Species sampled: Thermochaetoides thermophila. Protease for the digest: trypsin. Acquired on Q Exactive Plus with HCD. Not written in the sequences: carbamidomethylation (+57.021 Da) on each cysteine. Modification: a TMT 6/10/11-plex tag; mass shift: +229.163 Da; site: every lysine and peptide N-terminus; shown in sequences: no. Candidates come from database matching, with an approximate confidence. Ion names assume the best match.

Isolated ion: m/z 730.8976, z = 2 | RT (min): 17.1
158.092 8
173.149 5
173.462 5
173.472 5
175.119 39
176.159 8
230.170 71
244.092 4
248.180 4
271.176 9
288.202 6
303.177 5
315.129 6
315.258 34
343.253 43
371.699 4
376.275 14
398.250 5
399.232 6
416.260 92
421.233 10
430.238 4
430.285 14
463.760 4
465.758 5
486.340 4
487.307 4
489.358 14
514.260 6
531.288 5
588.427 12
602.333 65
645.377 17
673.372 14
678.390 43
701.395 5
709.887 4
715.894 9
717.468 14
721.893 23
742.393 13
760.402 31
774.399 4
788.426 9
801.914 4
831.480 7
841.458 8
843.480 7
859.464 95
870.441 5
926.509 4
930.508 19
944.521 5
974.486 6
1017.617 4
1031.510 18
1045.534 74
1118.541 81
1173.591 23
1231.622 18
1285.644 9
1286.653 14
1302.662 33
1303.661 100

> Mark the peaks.
y1+: 175.119
y2+: 288.202
y3+: 416.260
y4+: 531.288
y6+: 701.395
y7+: 788.426
y8++: 430.238
y9+: 974.486
y10+: 1031.510
y11+: 1118.541
b1+: 343.253
b2+: 430.285
b3+: 487.307
b4+: 602.333
b5+: 673.372
b6+: 760.402
b7+: 859.464
b8+: 930.508
b9+: 1045.534
b10+: 1173.591
y1-NH3+: 158.092
y2-NH3+: 271.176
y3-H2O+: 398.250
y3-NH3+: 399.232
y4-NH3+: 514.260
y8-H2O++: 421.233
b6-H2O+: 742.393
b7-H2O+: 841.458
a1+: 315.258
a5+: 645.377
a7+: 831.480
parent-H2O++: 721.893
internal DQ: 244.092
internal ADQ: 315.129
intact tag: 230.170

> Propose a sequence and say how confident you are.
{"ISGDASVADQIR": "very high, 99%"}

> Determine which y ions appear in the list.
y1, y2, y3, y4, y6, y7, y8, y9, y10 and y11.